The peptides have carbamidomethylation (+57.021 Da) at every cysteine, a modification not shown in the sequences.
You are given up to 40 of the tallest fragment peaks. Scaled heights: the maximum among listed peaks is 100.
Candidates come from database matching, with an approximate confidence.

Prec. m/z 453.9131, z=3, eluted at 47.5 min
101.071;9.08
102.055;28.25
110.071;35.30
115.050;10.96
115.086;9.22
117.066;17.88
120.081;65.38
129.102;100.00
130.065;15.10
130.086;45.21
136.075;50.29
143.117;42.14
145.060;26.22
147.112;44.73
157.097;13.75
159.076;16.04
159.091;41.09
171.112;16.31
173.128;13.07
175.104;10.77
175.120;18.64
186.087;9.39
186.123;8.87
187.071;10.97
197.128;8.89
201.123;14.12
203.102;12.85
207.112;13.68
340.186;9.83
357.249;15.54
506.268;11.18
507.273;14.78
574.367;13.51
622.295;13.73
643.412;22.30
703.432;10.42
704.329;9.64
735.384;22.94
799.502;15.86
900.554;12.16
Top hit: SGEWTGVTGKPIK
Match confidence: 0.99
Calculated mass: 1358.7194 Da
Precursor error: -1.4 ppm
Explained intensity: 42%
Backbone bonds with an ion: 6 of 12
Observed mass: 1358.717 Da
Order not fixed by the main ion series: S1-G2, E3-W4, G6-V7, T8-K10, P11-I12
Annotation:
101.071;9.08 "none"
102.055;28.25 "immonium E"
110.071;35.30 "none"
115.050;10.96 "none"
115.086;9.22 "none"
117.066;17.88 "a2"
120.081;65.38 "none"
129.102;100.00 "y1-H2O"
130.065;15.10 "none"
130.086;45.21 "y1-NH3"
136.075;50.29 "none"
143.117;42.14 "none"
145.060;26.22 "b2"
147.112;44.73 "y1"
157.097;13.75 "none"
159.076;16.04 "none"
159.091;41.09 "immonium W"
171.112;16.31 "none"
173.128;13.07 "none"
175.104;10.77 "none"
175.120;18.64 "none"
186.087;9.39 "none"
186.123;8.87 "none"
187.071;10.97 "none"
197.128;8.89 "none"
201.123;14.12 "none"
203.102;12.85 "none"
207.112;13.68 "none"
340.186;9.83 "none"
357.249;15.54 "y3"
506.268;11.18 "none"
507.273;14.78 "none"
574.367;13.51 "none"
622.295;13.73 "none"
643.412;22.30 "y6"
703.432;10.42 "none"
704.329;9.64 "none"
735.384;22.94 "none"
799.502;15.86 "y8"
900.554;12.16 "y9"

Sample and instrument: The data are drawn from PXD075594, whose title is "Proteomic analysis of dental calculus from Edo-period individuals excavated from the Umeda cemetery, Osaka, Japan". Experimental condition: organism: Homo sapiens; material: dental calculus (archaeological). Cleavage enzyme: trypsin. Precursors were fragmented using HCD; instrument: Q Exactive Plus.